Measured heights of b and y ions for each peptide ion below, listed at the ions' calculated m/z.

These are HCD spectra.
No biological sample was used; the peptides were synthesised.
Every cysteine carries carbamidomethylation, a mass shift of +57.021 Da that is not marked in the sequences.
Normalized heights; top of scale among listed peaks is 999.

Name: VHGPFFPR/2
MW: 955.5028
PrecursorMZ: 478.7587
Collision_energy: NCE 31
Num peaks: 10
175.1190 20 y1
237.1346 460 b2
272.1717 50 y2
294.1561 100 b3
419.2401 20 y3
429.2245 480 y7²⁺
566.3085 20 y4
663.3613 250 y5
720.3828 999 y6
857.4417 20 y7

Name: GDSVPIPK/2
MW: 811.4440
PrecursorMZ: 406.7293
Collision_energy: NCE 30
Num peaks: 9
147.1128 50 y1
173.0557 120 b2
227.6548 50 y4²⁺
244.1656 999 y2
260.0877 100 b3
357.2496 30 y3
454.3024 370 y4
553.3708 40 y5
640.4028 110 y6

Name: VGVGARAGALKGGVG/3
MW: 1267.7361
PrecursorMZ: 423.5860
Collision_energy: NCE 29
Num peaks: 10
157.0972 120 b2
175.1077 20 y2
289.1506 10 y4
417.2456 40 y5
478.7854 30 y11²⁺
507.2962 480 y12²⁺
519.3143 20 b12²⁺
547.8251 60 b13²⁺
556.8304 260 y13²⁺
585.3411 999 y14²⁺

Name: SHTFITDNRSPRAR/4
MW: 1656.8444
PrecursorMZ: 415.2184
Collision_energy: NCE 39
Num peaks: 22
175.1190 200 y1
225.0982 789 b2
246.1561 100 y2
248.1525 10 y6³⁺
250.1586 70 y4²⁺
286.1668 999 y7³⁺
293.6746 100 y5²⁺
324.5092 20 y8³⁺
326.1459 120 b3
358.1917 60 y9³⁺
371.7252 10 y6²⁺
395.8864 60 y10³⁺
428.7466 200 y7²⁺
444.9092 160 y11³⁺
473.2143 20 b4
478.5918 110 y12³⁺
486.2601 30 y8²⁺
499.3099 20 y4
536.7839 110 y9²⁺
586.3420 30 y5
593.3260 110 y10²⁺
666.8602 20 y11²⁺

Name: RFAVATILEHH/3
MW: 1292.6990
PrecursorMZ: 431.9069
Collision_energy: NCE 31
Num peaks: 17
156.0768 999 y1
268.1348 80 y4²⁺
273.1634 20 b5²⁺
293.1357 190 y2
304.1768 20 b2
323.6872 40 b6²⁺
324.6768 40 y5²⁺
375.2139 230 b3
422.1783 200 y3
474.2823 420 b4
535.2623 490 y4
545.3195 420 b5
646.3671 410 b6
648.3464 140 y5
749.3940 60 y6
759.4512 90 b7
820.4312 20 y7

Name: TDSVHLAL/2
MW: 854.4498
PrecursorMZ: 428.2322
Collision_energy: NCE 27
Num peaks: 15
132.1019 500 y1
203.1390 270 y2
217.0819 969 b2
270.6243 90 b5²⁺
304.1139 60 b3
316.2231 30 y3
327.1663 240 b6²⁺
362.6848 110 b7²⁺
453.2820 330 y4
540.2413 330 b5
552.3504 80 y5
639.3824 999 y6
653.3253 250 b6
724.3624 400 b7
754.4094 589 y7

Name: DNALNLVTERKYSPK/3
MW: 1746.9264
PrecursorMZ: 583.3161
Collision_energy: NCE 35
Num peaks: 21
147.1128 100 y1
230.0771 859 b2
244.1656 450 y2
301.1143 350 b3
331.1976 180 y3
389.7321 20 y6²⁺
414.1983 20 b4
494.2609 50 y4
504.7773 120 y8²⁺
554.3115 250 y9²⁺
610.8535 290 y10²⁺
622.3559 20 y5
641.3253 10 b6
667.8750 999 y11²⁺
724.4170 539 y12²⁺
759.9355 450 y13²⁺
778.4570 40 y6
907.4996 40 y7
1008.5472 210 y8
1107.6157 110 y9
1220.6997 20 y10

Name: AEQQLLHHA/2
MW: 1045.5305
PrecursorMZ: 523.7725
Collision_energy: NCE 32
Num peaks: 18
201.0870 882 b2
227.1139 999 y2
295.6741 42 y5²⁺
329.1456 351 b3
364.1728 999 y3
423.7327 181 y7²⁺
457.2041 213 b4
477.2568 659 y4
479.2487 468 b8²⁺
488.2540 213 y8²⁺
570.2882 170 b5
590.3409 776 y5
683.3723 53 b6
718.3995 574 y6
820.4312 42 b7
846.4581 574 y7
957.4901 53 b8
975.5007 32 y8

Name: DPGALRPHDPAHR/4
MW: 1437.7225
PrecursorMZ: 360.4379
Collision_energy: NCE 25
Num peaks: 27
156.5926 40 y2²⁺
175.1190 170 y1
213.0870 100 b2
240.6375 999 y4²⁺
270.1085 50 b3
282.1523 140 b8³⁺
298.1510 80 y5²⁺
312.1779 310 y2
320.4946 20 b9³⁺
329.1740 70 y8³⁺
366.6805 20 y6²⁺
366.8687 80 y9³⁺
383.2150 270 y3
390.5477 100 y10³⁺
409.5549 699 y11³⁺
415.2068 50 y7²⁺
422.2109 120 b12³⁺
422.7249 539 b8²⁺
441.9058 270 y12³⁺
480.2677 889 y4
493.2574 50 y8²⁺
528.7647 20 b10²⁺
549.7994 140 y9²⁺
585.3180 30 y10²⁺
595.2947 50 y5
613.8287 140 y11²⁺
844.4424 20 b8